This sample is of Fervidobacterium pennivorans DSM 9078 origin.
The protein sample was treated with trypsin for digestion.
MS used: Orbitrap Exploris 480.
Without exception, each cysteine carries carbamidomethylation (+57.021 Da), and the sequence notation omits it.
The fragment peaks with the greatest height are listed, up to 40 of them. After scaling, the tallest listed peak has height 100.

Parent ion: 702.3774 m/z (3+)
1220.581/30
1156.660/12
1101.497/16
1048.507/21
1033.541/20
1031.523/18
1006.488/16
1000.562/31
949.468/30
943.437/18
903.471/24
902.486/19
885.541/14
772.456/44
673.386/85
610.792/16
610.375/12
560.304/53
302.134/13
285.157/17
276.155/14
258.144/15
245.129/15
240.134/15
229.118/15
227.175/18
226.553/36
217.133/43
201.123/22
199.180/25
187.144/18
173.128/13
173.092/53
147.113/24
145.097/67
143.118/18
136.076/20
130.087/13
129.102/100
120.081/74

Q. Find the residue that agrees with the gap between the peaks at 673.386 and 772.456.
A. gap=99.070; residue=valine (V); residue mass=99.068

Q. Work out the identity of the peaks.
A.
129.10,y1-H2O
130.09,y1-NH3
136.08,Imm-Y
145.10,a2
147.11,y1
173.09,b2
201.12,DL-CO internal
229.12,DL internal
258.14,y2-H2O
276.16,y2
285.16,NLG internal
302.13,b3
560.30,y5
610.79,b11++
673.39,y6
772.46,y7
885.54,y8
902.49,y16++
949.47,b8
1000.56,y9
1006.49,b9
1156.66,y11
1220.58,b11

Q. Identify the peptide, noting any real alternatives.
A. TAEEYKNLGVDLVLGNLEK - 99%